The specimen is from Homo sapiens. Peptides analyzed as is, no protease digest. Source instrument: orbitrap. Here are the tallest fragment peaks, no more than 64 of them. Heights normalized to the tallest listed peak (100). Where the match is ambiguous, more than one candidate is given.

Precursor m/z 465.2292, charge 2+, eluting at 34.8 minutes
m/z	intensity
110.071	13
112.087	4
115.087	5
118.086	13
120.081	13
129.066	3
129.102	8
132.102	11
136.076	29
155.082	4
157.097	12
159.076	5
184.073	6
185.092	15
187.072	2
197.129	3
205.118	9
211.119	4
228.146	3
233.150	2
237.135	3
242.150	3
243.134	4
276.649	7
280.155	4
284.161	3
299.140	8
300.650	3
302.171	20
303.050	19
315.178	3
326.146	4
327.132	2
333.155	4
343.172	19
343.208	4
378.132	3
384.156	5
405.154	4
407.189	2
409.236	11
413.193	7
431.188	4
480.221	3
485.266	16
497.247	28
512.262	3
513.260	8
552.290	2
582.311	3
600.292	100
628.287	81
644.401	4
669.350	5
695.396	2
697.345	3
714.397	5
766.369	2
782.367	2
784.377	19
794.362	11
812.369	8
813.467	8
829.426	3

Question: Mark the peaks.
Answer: 118.086 y1 +V; 205.118 y2 +S; 302.171 y3 +P; 187.072 b2 +DA; 343.172 b3 +R; 497.247 b5 +PG; 628.287 b6 +M; 812.369 b8 +PS; 284.161 y3-H2O; 326.146 b3-NH3; 480.221 b5-NH3; 794.362 b8-H2O; 159.076 a2; 315.178 a3; 600.292 a6; 784.377 a8; 112.087 imm R-NH3

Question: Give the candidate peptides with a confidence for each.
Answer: DARPGMPSV
Confidence: high
Alternative assignments: none in contention

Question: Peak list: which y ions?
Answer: y1, y2 and y3.